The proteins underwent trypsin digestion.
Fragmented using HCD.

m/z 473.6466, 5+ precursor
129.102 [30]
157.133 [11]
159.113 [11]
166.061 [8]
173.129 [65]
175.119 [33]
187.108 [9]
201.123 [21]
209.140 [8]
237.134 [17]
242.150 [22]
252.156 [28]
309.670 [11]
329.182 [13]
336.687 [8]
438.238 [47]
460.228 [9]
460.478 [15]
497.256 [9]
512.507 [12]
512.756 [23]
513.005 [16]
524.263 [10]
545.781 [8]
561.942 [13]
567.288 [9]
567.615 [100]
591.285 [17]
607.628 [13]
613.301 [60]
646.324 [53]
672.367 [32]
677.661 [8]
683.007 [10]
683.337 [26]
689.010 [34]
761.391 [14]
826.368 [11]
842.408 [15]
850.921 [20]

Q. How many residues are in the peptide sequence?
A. It has 21 residues.

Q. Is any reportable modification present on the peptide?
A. Negative.

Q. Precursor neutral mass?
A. Result 2363.197 Da; calc: (m/z − 1.00728) × 5.

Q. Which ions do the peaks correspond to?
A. {"175.12": "y(1)", "252.16": "y(4)++", "309.67": "y(5)++", "438.24": "y(7)++", "524.26": "y(9)++", "850.92": "y(15)++", "567.62": "y(15)+++", "613.30": "y(16)+++", "646.32": "y(17)+++", "689.01": "y(18)+++", "187.11": "b(2)", "497.26": "b(14)+++", "842.41": "y(15)-NH3++", "159.11": "a(2)", "173.13": "int. SL-CO", "201.12": "int. SL", "209.14": "int. VH-CO", "237.13": "int. VH", "242.15": "int. LQ", "329.18": "int. SLQ"}

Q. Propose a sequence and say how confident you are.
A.
#1 VSLQVHPDRVGEGDKEDATRR (prob. 99%)

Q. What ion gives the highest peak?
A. m/z 567.615: y(15)+++, the last 15 residues (PDRVGEGDKEDATRR), charge 3+.